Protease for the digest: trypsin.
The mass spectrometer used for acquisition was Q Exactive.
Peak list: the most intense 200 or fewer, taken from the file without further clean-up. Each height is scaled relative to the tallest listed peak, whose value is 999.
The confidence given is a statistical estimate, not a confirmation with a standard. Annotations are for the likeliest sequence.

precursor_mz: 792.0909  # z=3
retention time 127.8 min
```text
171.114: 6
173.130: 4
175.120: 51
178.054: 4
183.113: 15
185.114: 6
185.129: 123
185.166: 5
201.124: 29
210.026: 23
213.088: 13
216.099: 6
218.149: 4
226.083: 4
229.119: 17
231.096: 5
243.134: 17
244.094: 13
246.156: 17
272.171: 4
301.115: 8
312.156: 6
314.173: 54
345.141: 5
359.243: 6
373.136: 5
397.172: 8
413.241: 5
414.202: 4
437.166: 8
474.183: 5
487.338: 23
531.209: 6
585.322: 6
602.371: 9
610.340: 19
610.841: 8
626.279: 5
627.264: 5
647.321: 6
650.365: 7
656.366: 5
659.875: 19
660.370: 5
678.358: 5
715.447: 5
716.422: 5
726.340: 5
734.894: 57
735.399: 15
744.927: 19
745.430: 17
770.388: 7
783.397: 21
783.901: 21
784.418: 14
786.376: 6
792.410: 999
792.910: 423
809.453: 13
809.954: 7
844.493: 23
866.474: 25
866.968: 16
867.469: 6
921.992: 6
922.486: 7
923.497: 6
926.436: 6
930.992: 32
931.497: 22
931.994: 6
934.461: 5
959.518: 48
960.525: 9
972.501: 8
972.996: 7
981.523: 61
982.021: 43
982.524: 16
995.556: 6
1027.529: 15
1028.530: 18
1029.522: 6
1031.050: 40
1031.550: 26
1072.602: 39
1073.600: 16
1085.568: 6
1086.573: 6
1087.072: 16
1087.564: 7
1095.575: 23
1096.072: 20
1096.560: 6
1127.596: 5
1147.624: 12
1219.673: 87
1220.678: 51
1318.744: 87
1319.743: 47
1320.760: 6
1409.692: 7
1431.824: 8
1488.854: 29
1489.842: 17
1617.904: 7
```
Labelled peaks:
175.120,y1
246.156,y2
359.243,y3
487.338,y4
602.371,y5
715.447,y6
844.493,y7
959.518,y8
1072.602,y9
1219.673,y10
610.340,y10 2+
1318.744,y11
659.875,y11 2+
1431.824,y12
716.422,y12 2+
1488.854,y13
744.927,y13 2+
1617.904,y14
809.453,y14 2+
866.474,y15 2+
930.992,y16 2+
981.523,y17 2+
1031.050,y18 2+
1095.575,y19 2+
185.129,b2
314.173,b3
413.241,b4
921.992,y16-H2O 2+
972.501,y17-H2O 2+
1086.573,y19-H2O 2+
1087.072,y19-NH3 2+
171.114,int GI
173.130,int VT-CO
183.113,int VT-H2O
201.124,int VT
213.088,int TE-H2O
216.099,int EN-CO
226.083,int EN-H2O
229.119,int EV
231.096,int TE
243.134,int LE
244.094,int EN
301.115,int NEG
345.141,int TEN
373.136,int ENE
414.202,int NEGI
474.183,int TENE
610.841,y10 2+ iso1
745.430,y13 2+ iso1
809.954,y14 2+ iso1
866.968,y15 2+ iso1
867.469,y15 2+ iso2
922.486,y16-H2O 2+ iso1
931.497,y16 2+ iso1
931.994,y16 2+ iso2
960.525,y8 iso1
972.996,y17-H2O 2+ iso1
982.021,y17 2+ iso1
982.524,y17 2+ iso2
1031.550,y18 2+ iso1
1073.600,y9 iso1
1096.072,y19 2+ iso1
1220.678,y10 iso1
1319.743,y11 iso1
Sequences that fit: {"ALEVTENEGIVFLDEIDKIAR": "99%"}
Mods: none; Calculated mass: 2373.2428 Da; Error: +3.4 ppm; Order not shown by the fragments: A1-L2